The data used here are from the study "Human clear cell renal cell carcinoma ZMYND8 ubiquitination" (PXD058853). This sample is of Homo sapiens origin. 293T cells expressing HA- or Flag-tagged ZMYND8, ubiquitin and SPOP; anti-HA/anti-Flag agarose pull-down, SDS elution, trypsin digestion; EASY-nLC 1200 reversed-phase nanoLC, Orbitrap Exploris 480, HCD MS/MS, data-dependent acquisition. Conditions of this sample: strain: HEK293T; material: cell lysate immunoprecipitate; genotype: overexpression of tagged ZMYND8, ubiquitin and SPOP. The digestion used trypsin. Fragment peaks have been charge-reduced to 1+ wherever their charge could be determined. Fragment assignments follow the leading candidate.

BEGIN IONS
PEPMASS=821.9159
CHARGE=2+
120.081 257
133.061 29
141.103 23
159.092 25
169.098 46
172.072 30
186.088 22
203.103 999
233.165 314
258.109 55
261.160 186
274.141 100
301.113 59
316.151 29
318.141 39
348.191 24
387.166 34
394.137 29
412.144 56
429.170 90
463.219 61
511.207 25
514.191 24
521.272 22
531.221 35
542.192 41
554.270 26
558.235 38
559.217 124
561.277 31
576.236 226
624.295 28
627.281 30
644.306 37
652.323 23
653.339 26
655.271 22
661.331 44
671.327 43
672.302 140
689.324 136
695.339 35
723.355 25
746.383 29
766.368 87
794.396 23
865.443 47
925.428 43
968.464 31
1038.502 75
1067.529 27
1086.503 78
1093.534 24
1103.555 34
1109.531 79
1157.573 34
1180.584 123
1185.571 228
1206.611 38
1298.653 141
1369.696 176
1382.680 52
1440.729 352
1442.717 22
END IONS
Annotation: y(2)+ +PS at 203.103, y(3)+ +A at 274.141, y(9)+ at 968.464, y(10)+ +V at 1067.529, y(13)+ +SDL at 1382.680, b(2)+ +FL at 261.160, b(3)+ +S at 348.191, b(4)+ +D at 463.219, b(9)+ at 1086.503, b(10)+ +V at 1185.571, b(11)+ +I at 1298.653, b(12)+ +A at 1369.696, b(13)+ +A at 1440.729, a(2)+ at 233.165, a(10)+ at 1157.573, internal AP-CO at 141.103, internal AP at 169.098, internal LSD at 316.151, internal VNC[Carbamidomethyl]H at 511.207, Imm-F at 120.081
Call: FLSDLVNC[Carbamidomethyl]HVIAAPS
Confidence: 0.99
Could also be: none
Modifications: carbamidomethylation on C8
Molecular formula: C73H115N19O22S
Monoisotopic mass: 1641.8185 Da
Precursor error: -0.7 ppm
Explained intensity: 59%
Bond coverage: 10 of 14
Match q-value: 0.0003
Protein: Nuclear cap-binding protein subunit 1 (NCBP1, Q09161)
Residues: 130-144
Species: Homo sapiens
Measured neutral mass: 1641.817 Da
Termini: one end was not made by the enzyme